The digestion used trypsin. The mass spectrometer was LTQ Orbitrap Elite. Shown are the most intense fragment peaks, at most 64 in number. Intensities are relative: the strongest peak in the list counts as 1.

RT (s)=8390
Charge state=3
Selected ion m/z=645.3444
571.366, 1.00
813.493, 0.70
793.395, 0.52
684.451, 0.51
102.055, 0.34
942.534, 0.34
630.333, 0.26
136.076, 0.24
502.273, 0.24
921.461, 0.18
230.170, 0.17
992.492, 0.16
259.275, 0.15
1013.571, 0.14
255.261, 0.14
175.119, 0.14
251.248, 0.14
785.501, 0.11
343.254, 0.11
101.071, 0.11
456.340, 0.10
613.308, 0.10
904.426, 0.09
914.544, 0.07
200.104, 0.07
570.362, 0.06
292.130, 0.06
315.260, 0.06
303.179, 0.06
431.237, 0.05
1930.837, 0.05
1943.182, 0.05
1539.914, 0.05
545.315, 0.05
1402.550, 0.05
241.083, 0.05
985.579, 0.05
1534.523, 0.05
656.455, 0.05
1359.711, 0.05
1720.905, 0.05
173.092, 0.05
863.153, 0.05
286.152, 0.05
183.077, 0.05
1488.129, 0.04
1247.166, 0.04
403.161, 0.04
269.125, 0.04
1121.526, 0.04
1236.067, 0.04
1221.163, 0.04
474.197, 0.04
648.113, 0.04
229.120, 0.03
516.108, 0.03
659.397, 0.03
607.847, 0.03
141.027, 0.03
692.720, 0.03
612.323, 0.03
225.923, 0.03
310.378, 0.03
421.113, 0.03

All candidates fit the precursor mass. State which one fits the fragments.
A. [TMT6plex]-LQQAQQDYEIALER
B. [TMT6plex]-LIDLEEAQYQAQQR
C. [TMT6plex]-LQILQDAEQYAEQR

Result: B, [TMT6plex]-LIDLEEAQYQAQQR. A count of matched b and y ions gives 2 for A, 16 for B and 3 for C.

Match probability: 99%
Fragment matches:
* 101.071 = Q immonium
* 102.055 = E immonium
* 136.076 = Y immonium
* 175.119 = y1
* 200.104 = internal AQ
* 229.120 = internal ID
* 230.170 = intact tag
* 286.152 = y2-NH3
* 292.130 = internal QY
* 303.179 = y2
* 315.260 = a1
* 343.254 = b1
* 431.237 = y3
* 456.340 = b2
* 502.273 = y4
* 571.366 = b3
* 613.308 = y5-NH3
* 630.333 = y5
* 656.455 = a4
* 684.451 = b4
* 785.501 = a5
* 793.395 = y6
* 813.493 = b5
* 904.426 = y7-NH3
* 914.544 = a6
* 921.461 = y7
* 942.534 = b6
* 985.579 = a7
* 992.492 = y8
* 1013.571 = b7
* 1121.526 = y9